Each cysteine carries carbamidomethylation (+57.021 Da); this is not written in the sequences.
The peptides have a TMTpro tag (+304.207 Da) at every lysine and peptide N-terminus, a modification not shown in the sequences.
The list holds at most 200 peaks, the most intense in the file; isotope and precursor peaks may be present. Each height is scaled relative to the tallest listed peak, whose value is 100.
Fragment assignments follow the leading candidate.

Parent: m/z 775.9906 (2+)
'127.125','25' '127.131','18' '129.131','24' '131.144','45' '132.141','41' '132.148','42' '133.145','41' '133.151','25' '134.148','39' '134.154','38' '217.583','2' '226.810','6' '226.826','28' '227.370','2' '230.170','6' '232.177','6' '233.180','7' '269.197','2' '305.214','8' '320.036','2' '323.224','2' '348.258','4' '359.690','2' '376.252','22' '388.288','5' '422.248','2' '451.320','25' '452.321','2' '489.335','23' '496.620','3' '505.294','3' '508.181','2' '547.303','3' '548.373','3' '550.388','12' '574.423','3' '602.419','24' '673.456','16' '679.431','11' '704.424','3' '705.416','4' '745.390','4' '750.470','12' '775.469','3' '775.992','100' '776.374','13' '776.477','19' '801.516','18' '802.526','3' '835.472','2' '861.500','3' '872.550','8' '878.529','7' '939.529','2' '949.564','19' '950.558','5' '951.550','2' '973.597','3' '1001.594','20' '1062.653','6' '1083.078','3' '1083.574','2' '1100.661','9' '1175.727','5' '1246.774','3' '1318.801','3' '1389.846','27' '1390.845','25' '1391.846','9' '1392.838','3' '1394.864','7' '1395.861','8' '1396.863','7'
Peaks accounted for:
  127.125 reporter ion
  127.131 reporter ion
  129.131 reporter ion
  131.144 reporter ion
  132.141 reporter ion
  132.148 reporter ion
  133.145 reporter ion
  133.151 reporter ion
  134.148 reporter ion
  134.154 reporter ion
  305.214 tag ion
  348.258 a1
  376.252 b1
  451.320 y1
  452.321 y1 iso1
  489.335 b2
  550.388 y2
  574.423 a3
  602.419 b3
  673.456 b4
  679.431 y3
  750.470 y4
  775.992 precursor++
  801.516 b5
  802.526 b5 iso1
  861.500 y5-NH3
  872.550 b6
  878.529 y5
  949.564 y6
  973.597 a7
  1001.594 b7
  1062.653 y7
  1100.661 b8
  1175.727 y8
Assignment: ALLAQAEVK
Estimated probability: 99%
Competing matches: none close
Matched intensity: 75%
Cleavages seen: 8 of 8
Source protein: DNA 3'-5' helicase (Bd3139, Q6MIL6)
Species: Bdellovibrio bacteriovorus
Order taken from the database: none

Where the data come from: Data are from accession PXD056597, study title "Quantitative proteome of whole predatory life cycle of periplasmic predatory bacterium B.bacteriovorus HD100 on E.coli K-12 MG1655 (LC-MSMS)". The sample was obtained from Bdellovibrio bacteriovorus HD100. Conditions of this sample: strain: HD100 and K-12 MG1655; material: cell pellet; genotype: wild type; medium: Ca/HEPES buffer. The digestion used trypsin. The experiment used Orbitrap Fusion Lumos as its mass spectrometer.